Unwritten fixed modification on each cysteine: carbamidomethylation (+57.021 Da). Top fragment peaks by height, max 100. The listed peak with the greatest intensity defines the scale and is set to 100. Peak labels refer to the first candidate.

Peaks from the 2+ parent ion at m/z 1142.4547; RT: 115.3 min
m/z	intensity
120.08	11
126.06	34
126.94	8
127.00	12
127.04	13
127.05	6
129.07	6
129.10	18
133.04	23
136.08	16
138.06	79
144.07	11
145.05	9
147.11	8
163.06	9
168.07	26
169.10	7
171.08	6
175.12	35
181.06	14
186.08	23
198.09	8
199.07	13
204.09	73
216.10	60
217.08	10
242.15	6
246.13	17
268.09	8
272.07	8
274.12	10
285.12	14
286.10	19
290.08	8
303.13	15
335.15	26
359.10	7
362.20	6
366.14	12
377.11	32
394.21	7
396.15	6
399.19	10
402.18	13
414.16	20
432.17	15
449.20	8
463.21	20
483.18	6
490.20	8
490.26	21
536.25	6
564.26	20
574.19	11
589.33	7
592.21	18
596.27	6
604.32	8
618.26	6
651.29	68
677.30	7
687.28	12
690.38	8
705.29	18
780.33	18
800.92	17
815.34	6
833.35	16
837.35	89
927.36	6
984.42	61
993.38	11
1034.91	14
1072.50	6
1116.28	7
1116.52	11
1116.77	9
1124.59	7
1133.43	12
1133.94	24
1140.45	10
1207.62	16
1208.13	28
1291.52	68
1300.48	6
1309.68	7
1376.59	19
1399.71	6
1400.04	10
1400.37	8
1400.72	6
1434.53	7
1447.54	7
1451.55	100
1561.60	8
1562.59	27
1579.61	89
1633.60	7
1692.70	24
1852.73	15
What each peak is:
| m/z | ion |
|---|---|
| 175.12 | y_1+ +R |
| 335.15 | y_2+ +C |
| 463.21 | y_3+ +Q |
| 564.26 | y_4+ +T |
| 651.29 | y_5+ +S |
| 780.33 | y_6+ +E |
| 837.35 | y_7+ +G |
| 984.42 | y_8+ +F |
| 1291.52 | y_10+ +FC |
| 1451.55 | y_11+ +C |
| 1579.61 | y_12+ +Q |
| 1692.70 | y_13+ +I |
| 1852.73 | y_14+ +C |
| 1034.91 | y_16++ +SE |
| 216.10 | b_2+ +SQ |
| 303.13 | b_3+ +S |
| 432.17 | b_4+ +E |
| 592.21 | b_5+ +C |
| 705.29 | b_6+ +I |
| 833.35 | b_7+ +Q |
| 993.38 | b_8+ +C |
| 1140.45 | b_9+ +F |
| 1300.48 | b_10+ +C |
| 1447.54 | b_11+ +F |
| 1633.60 | b_13+ +GE |
| 1434.53 | y_11-NH3+ |
| 1561.60 | y_12-H2O+ |
| 1562.59 | y_12-NH3+ |
| 198.09 | b_2-H2O+ |
| 199.07 | b_2-NH3+ |
| 285.12 | b_3-H2O+ |
| 286.10 | b_3-NH3+ |
| 414.16 | b_4-H2O+ |
| 574.19 | b_5-H2O+ |
| 687.28 | b_6-H2O+ |
| 815.34 | b_7-H2O+ |
| 677.30 | a_6+ |
| 1133.94 | precursor-NH3++ |
| 217.08 | internal SE |
| 242.15 | internal IQ |
| 246.13 | internal CI-CO |
| 272.07 | internal EC-H2O |
| 274.12 | internal CI |
| 290.08 | internal EC |
| 359.10 | internal SEC-H2O |
| 377.11 | internal SEC |
| 402.18 | internal CIQ |
| 490.20 | internal SECI |
| 120.08 | imm. F |
| 133.04 | imm. C(cam) |
Sequence: SQSECIQCFCFGESTQCR (0.99)
Modifications: only the fixed ones; Molecular formula: C90H138N28O34S4; Matched intensity: 63%; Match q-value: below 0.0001; Precursor neutral mass: 2282.895 Da

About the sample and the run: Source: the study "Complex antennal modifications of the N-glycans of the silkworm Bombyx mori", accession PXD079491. The sample comes from Bombyx mori. Enzyme: trypsin. The measurements used Q Exactive HF as the mass spectrometer and HCD for fragmentation.